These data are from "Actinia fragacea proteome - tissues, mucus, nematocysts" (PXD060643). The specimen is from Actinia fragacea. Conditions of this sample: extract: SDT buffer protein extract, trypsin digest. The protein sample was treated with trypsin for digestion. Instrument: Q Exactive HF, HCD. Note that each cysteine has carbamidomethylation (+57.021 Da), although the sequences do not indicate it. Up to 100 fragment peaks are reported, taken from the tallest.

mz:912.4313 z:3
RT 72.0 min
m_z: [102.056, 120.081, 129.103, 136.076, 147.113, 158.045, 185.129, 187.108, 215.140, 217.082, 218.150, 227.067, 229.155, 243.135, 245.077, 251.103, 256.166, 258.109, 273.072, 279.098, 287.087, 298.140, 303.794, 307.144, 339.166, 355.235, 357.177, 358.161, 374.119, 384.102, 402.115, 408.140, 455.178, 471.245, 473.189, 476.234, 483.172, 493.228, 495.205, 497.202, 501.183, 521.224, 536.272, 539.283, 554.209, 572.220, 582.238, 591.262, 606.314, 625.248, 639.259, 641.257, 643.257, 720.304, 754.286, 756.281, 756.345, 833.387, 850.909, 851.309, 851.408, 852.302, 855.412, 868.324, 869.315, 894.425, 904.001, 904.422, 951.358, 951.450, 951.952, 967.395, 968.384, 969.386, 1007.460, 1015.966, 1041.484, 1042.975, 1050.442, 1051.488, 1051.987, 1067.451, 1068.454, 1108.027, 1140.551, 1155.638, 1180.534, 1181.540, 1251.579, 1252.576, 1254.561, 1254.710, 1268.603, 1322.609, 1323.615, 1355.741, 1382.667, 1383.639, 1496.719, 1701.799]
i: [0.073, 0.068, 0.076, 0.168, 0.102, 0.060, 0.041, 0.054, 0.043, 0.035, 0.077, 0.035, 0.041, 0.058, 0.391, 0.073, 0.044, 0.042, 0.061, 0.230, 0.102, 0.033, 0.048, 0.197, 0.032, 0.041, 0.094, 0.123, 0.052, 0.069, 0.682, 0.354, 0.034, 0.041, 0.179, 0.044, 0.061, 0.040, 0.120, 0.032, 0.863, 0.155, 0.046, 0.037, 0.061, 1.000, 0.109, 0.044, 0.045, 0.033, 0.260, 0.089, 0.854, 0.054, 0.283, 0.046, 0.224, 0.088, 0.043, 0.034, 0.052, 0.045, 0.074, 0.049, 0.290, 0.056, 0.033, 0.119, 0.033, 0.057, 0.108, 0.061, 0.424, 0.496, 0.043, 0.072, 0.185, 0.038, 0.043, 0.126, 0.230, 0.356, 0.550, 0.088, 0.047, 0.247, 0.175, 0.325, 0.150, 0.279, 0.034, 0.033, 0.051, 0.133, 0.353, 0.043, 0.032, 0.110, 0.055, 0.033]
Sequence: YDELLAENSGFLDQVHALEDEEAK
ID confidence: 99%
Mods: none
Cleavages seen: 20 of 23
Protein match: Myosin-9-like (LOC116295300, A0A6P8I228)
Residues: 380-403
Precursor neutral mass: 2734.272 Da
Ion assignments: immonium E (102.056), immonium F (120.081), y1-18 (129.103), immonium Y (136.076), y1 (147.113), y2 (218.150), a2 (251.103), b2 (279.098), b3 (408.140), y4 (476.234), a4 (493.228), b4 (521.224), y5 (591.262), y6 (720.304), y7 (833.387), y15^2+ (850.909), y15^2+ M+1 (851.408), y16^2+ (894.425), y8 (904.422), y17^2+ (951.450), b17^2+ (951.952), y18-17^2+ (1007.460), y18^2+ (1015.966), y9 (1041.484), y19-17^2+ (1042.975), y19^2+ (1051.488), y19^2+ M+1 (1051.987), y20^2+ (1108.027), y10 (1140.551), y11-17 (1251.579), y11 (1268.603), y12 (1383.639), y13 (1496.719)